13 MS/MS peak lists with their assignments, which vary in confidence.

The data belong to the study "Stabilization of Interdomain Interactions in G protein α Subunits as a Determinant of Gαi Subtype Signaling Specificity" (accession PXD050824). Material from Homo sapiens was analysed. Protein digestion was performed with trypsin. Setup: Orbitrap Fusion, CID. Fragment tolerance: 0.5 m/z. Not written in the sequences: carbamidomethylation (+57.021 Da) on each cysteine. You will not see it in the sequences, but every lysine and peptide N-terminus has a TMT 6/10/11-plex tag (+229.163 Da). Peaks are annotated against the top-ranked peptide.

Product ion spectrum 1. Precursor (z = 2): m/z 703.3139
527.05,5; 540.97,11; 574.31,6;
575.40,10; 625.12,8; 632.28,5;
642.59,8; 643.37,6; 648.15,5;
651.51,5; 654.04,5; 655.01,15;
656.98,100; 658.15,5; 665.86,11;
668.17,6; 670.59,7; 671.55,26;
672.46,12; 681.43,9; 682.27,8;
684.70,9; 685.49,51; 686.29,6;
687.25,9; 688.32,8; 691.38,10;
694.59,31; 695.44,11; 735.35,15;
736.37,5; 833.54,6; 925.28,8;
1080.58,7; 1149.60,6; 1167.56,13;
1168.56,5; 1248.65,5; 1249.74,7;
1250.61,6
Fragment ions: y8 671.55; b7 735.35; b12 1080.58; b13 +S 1167.56; b13-H2O 1149.60; precursor-H2O^2 694.59; y8 13C 672.46; b7 13C 736.37; b13 13C 1168.56
Suggested sequence: GGGGGGYGSGGSSYG
Confidence: likely, 80%

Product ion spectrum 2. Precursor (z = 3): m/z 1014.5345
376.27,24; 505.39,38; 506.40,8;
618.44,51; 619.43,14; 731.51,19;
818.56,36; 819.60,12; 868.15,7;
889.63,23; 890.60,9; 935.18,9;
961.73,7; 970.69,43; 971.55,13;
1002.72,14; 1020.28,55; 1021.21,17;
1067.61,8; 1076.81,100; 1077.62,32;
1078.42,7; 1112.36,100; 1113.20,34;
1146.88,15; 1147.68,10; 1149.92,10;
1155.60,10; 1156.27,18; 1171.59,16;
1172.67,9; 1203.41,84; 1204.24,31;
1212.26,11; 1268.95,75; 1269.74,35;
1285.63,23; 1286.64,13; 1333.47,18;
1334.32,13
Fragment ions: y1 +K 376.27; y2 +E 505.39; y3 +L 618.44; y4 +L 731.51; y5 +S 818.56; y6 +A 889.63; y7 +I 1002.72; b8 1171.59; b15^2 970.69; b16^2 +V 1020.28; b17^2 +I 1076.81; b18^2 +A 1112.36; b19^2 +S 1156.27; b21^2 +LL 1268.95; b15-H2O^2 961.73; y2 13C 506.40; y3 13C 619.43; y5 13C 819.60; y6 13C 890.60; b8 13C 1172.67
Suggested sequence: MVYSTCSLN[Deamidated]PIEDEAVIASLLEK
Confidence: likely, 80%
Not ruled out: MVYSTCSLNPIEDEAVIASLLEK via the M+1 peak (long shot, 5%)
Deamidation and a 13C precursor both add about 1 Da.

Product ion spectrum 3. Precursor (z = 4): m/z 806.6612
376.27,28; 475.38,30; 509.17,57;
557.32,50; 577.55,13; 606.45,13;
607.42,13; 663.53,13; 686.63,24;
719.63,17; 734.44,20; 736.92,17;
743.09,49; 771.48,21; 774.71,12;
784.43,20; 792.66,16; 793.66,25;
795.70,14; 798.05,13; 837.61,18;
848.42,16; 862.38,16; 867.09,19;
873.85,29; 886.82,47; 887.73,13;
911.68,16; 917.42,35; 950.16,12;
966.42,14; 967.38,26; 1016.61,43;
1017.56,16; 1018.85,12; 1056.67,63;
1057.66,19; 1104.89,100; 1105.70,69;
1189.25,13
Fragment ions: y1 +K 376.27; y2 +V 475.38; y3 +M 606.45; y4 +Q 734.44; y5 +N 848.42; y7 +PA 1016.61; b10^2 686.63; b11^2 +I 743.09; b12^2 +T 793.66; b14^2 +N[Deamidated]A 886.82; b15^2 +C 966.42; b17^2 +FE 1104.89; b12-H2O^2 784.43; y7 13C 1017.56
Suggested sequence: AYHEQLTVAEITN[Deamidated]ACFEPANQMVK
Confidence: toss-up, 60%
Not ruled out: AYHEQ[Deamidated]LTVAEITNACFEPANQMVK (long shot, 25%)
Too few site-determining ions to place the modification firmly.

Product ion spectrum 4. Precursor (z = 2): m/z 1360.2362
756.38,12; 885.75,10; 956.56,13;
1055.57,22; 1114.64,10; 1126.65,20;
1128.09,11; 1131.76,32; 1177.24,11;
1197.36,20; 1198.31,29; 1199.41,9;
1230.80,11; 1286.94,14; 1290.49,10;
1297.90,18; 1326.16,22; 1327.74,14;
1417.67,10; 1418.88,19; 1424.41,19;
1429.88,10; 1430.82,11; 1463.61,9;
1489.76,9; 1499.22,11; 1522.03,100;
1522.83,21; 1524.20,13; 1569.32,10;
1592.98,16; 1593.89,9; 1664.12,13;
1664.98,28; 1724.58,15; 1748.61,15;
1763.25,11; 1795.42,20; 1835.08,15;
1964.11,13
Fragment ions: y9 1131.76; y10 +V 1230.80; y13 +GAA 1429.88; y14 +Y 1592.98; y15 +A 1664.12; b5 756.38; b7 +EA 956.56; b8 +V 1055.57; b9 +A 1126.65; b12 +YGA 1417.67; y14 13C 1593.89
Suggested sequence: SINPDEAVAYGAAVQAAILSGDK via the M+1 peak
Confidence: likely, 70%

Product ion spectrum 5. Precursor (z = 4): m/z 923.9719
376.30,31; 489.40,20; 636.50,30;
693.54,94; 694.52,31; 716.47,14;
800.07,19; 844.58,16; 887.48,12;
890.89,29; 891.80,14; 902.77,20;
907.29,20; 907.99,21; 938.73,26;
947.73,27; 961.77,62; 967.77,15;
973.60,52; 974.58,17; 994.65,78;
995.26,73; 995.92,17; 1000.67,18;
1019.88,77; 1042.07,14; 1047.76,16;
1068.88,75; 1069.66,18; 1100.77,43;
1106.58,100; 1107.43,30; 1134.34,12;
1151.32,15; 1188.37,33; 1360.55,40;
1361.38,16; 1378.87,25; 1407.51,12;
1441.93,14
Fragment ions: y1 +K 376.30; y2 +L 489.40; y3 +F 636.50; y4 +G 693.54; y17^2 947.73; y19^2 +SL 1047.76; y22^2 +PLA 1188.37; y25^2 +PSC 1360.55; y25^3 907.29; b5 716.47; b6 +Q 844.58; b7 +E 973.60; b13^2 800.07; b20^2 1100.77; b21^2 +T 1151.32; b25^2 1378.87; b26^2 +G 1407.51; y17-H2O^2 938.73; y18-H2O^2 995.26; b19-H2O^2 1042.07; b27-H2O^2 1441.93; y4 13C 694.52; b7 13C 974.58
Suggested sequence: GAVCVQEPSCPLASLGSSAVTCHSAGSVGFLK via the M+1 peak
Confidence: very likely, 90%

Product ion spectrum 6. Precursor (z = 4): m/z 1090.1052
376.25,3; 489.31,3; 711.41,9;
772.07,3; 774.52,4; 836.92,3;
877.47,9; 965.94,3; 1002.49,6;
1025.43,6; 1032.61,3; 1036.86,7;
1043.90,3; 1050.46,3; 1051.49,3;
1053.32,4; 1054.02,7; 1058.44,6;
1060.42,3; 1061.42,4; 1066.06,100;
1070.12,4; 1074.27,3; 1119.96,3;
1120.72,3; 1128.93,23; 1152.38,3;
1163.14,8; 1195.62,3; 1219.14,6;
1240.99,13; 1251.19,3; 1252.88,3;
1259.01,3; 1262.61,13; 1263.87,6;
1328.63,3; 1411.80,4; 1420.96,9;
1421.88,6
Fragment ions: y1 +K 376.25; y2 +I 489.31; y5 +GLD 774.52; y7 +VE 1002.49; y9 +IH 1252.88; y11 +PA 1420.96; b5 711.41; b10^2 772.07; b9-H2O 1411.80; b16-H3PO4^2 1036.86; b20-H3PO4^2 1263.87; b29-H3PO4^3 1163.14; b7-H3PO4 or y22^3 877.47; precursor-H3PO4^4 1066.06; y11 13C 1421.88
Suggested sequence: AEAPLPS[Phospho]PKLEGELQAPDLELSLPAIHVEGLDIK
Confidence: likely, 75%

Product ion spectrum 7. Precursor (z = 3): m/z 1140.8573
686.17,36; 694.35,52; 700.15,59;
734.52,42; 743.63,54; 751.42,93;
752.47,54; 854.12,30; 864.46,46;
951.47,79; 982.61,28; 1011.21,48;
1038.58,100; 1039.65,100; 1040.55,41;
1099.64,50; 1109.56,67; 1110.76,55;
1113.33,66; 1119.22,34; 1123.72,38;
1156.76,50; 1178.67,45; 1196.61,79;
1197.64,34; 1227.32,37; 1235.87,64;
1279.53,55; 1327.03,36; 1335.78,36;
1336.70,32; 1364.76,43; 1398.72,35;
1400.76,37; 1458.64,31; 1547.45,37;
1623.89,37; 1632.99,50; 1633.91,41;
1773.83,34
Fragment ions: y8 694.35; y9 +G 751.42; y10 +L 864.46; y11 +S 951.47; y12 +S 1038.58; y13 +A 1109.56; y14 +S 1196.61; y16 +GF 1400.76; b10 1178.67; b12 +GY 1398.72; b12^2 700.15; b13^2 +S 743.63; b19^2 982.61; b20^2 +G 1011.21; b21^2 +G 1039.65; b22^2 +F 1113.33; b23^2 +S 1156.76; b25^2 +AS 1235.87; b26^2 +S 1279.53; b27^2 +L 1335.78; b35^2 1623.89; y9 13C 752.47; y13 13C 1110.76; y14 13C 1197.64
Suggested sequence: VCGR[Methyl]GGGGSFGYSYGGGSGGGFSASSLGGGFGGGSR
Confidence: long shot, 30%

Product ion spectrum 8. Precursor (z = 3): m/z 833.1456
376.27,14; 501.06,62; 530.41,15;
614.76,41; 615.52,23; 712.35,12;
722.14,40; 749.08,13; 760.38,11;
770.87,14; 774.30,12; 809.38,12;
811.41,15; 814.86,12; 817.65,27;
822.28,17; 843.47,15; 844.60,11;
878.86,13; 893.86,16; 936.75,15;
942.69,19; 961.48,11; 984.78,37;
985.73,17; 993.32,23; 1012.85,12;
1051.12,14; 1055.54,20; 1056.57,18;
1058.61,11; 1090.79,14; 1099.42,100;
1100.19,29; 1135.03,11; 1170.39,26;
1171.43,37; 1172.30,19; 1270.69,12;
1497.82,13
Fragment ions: y1 +K 376.27; y3 +GP 530.41; y5^2 +LK 501.06; y7^2 +LN[Deamidated] 614.76; y9^2 +VD 722.14; y12^2 +MPD 893.86; y16^2 1099.42; b5 712.35; b6 +M 843.47; b8 +PD 1055.54; b12 1497.82; b14^2 +LK 984.78
Suggested sequence: APNISMPDVDLN[Deamidated]LKGPK
Confidence: very likely, 95%

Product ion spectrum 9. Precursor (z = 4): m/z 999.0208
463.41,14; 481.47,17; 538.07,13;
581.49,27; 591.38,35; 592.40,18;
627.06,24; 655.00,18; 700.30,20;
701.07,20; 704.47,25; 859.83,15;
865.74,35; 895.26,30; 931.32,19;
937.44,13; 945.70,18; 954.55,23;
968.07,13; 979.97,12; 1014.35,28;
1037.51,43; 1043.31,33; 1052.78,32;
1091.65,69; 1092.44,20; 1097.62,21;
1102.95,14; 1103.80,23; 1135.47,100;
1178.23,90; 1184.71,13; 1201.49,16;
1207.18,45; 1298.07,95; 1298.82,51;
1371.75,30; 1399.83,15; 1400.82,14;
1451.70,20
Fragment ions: y2 +SK 463.41; y3 +Q 591.38; y4 +I 704.47; y6 +SY 954.55; y12^2 931.32; y15^2 +GAN[Deamidated] 1052.78; y16^2 +T 1102.95; y17^2 +Y 1184.71; y19^2 +PE 1298.07; y19^3 865.74; y21^2 +CF 1451.70; y21^3 968.07; b3 +ITH 581.49; b9^2 627.06; b10 +F 1399.83; b10^2 700.30; b13^2 +PEY 895.26; b14^2 +T 945.70; b25^3 1097.62; b10 13C 1400.82
Suggested sequence: ITHSPLTICFPEYTGAN[Deamidated]KYDEAASYIQSK
Confidence: likely, 80%

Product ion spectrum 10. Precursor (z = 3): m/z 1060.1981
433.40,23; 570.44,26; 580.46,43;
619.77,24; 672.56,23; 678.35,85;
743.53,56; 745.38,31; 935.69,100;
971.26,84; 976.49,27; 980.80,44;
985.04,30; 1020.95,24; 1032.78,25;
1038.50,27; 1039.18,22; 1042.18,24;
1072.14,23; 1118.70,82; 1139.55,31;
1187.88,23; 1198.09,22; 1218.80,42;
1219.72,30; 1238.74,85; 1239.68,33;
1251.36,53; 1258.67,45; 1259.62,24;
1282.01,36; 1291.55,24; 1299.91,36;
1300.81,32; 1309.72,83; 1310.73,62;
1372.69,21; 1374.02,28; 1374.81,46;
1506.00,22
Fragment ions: y2 +GK 433.40; y3 +F 580.46; y4 +Y 743.53; y7 +EEW 1187.88; y8 +A 1258.67; y14^2 935.69; y15^2 +A 971.26; y16^2 +V 1020.95; y20^2 1251.36; b4 678.35; b7 +PSN 976.49; b8 +Y 1139.55; b8^2 570.44; b9 +V 1238.74; b9^2 619.77; b10 +A 1309.72; b20^2 1218.80; b22^2 +YF 1374.02; b9 13C 1239.68; y8 13C 1259.62; b10 13C 1310.73
Suggested sequence: N[Deamidated]GYIPSNYVAPADSIQAEEWYFGK
Confidence: likely, 80%

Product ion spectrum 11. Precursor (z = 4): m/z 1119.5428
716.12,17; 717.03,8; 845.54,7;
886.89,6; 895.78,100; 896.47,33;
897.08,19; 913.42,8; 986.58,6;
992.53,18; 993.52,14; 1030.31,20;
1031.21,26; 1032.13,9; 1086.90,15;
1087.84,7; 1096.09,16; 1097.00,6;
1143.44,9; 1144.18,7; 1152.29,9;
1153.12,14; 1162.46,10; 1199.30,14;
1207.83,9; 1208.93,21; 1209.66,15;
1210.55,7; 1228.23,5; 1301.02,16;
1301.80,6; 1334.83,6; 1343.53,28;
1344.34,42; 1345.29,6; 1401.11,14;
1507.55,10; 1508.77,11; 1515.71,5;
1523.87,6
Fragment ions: y9 986.58; y19^2 1030.31; y21^2 +IL 1143.44; y22^2 +Q 1207.83; y24^3 +HW 913.42; b7 845.54; b8 +F 992.53; b18^2 1152.29; b19^2 +L 1208.93; y20^2 or y28^3 1086.90; y23^2 or b33^3 1301.02; b8 13C 993.52
Suggested sequence: SNTGGQAFPQCVFDHWQILPGDPFDN[Deamidated]SSRPSQVVAETR
Confidence: long shot, 20%
Not ruled out: SNTGGQAFPQCVFDHWQ[Deamidated]ILPGDPFDNSSRPSQVVAETR (long shot, 10%)
Too few site-determining ions to place the modification firmly.

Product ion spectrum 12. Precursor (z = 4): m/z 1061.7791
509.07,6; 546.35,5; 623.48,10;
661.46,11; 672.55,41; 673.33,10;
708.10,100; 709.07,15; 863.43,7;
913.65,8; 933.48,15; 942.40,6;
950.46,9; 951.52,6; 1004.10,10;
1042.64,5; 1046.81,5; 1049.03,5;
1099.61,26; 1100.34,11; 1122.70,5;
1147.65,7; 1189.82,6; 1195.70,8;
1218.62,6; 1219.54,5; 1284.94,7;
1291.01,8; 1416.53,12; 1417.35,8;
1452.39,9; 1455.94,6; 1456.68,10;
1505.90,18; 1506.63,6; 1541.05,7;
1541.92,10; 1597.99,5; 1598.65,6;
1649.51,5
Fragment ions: y4 661.46; b11^2 672.55; b12^2 +A 708.10; b16^2 913.65; b26^2 1455.94; b28^2 +VA 1541.05; b29^2 +N 1597.99; y9-NH3 1147.65; y10-NH3 1218.62; y10-NH3 13C 1219.54
Suggested sequence: STRPGSSDINVAPGEQGPDQEETNTLVANTSNSN[Deamidated]GLK
Confidence: likely, 65%
Not ruled out: STRPGSSDIN[Deamidated]VAPGEQGPDQEETNTLVANTSNSNGLK (long shot, 10%)
Too few site-determining ions to place the modification firmly.

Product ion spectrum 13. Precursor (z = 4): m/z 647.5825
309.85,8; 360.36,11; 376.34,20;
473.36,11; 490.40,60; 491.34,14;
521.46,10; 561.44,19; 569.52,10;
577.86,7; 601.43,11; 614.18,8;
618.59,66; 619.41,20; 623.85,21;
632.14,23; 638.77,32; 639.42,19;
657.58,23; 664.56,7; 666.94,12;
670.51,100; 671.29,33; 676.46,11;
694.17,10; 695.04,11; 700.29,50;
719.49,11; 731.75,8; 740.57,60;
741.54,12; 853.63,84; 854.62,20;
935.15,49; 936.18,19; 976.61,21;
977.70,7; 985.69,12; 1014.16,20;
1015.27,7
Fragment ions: y1 +K 376.34; y2 +N 490.40; y3 +A 561.44; y4 +G 618.59; y4^2 309.85; y5 +T 719.49; y5^2 360.36; b9^2 666.94; b10^2 +F 740.57; b12^2 +PE 853.63; b13^2 +Y 935.15; b14^2 +T 985.69; b15^2 +G 1014.16; y2-NH3 473.36; y4-NH3 601.43; b8-H2O^2 577.86; b14-H2O^2 976.61; y2 13C 491.34; y4 13C 619.41
Suggested sequence: ITHS[Phospho]PLTICFPEYTGANK
Confidence: likely, 65%
Not ruled out: ITHSPLT[Phospho]ICFPEYTGANK (long shot, 15%)
Too few site-determining ions to place the modification firmly.